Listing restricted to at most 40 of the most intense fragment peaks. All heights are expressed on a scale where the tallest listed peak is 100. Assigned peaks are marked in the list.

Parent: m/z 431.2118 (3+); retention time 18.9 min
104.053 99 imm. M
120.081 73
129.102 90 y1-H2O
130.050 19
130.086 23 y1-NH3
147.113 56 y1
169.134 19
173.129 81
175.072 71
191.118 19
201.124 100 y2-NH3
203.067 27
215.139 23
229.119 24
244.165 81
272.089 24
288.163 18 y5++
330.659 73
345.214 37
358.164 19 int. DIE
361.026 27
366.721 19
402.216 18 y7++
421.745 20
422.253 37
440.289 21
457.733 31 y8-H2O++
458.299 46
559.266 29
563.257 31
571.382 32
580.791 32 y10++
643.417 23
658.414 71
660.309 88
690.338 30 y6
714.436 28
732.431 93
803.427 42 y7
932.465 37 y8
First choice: MDIELDDKNAK (confidence 99%)
PTMs: none; Explained intensity: 34%; Bonds covered: 6 of 10; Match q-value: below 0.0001; From protein: Putative aminopeptidase (Celly_0601, F0RAP3); Organism: Cellulophaga lytica; Order taken from the database: D2-I3, D7-A10
Probable co-eluting peptide: DSSLLTPK, charge 2, m/z 430.74; its peaks: b2 203.07, y2 244.17, y3 345.21, y4 458.30, y5 571.38, y6 658.41

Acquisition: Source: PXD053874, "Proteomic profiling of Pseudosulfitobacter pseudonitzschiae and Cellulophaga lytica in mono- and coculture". The study's record names Cellulophaga lytica and Pseudosulfitobacter pseudonitzschiae. Sample details: material: cells from agar colonies; medium: RMAR agar (1.2% agar). Protein digestion was performed with trypsin. The mass spectrometer used was Orbitrap Exploris 480, with HCD as the fragmentation method.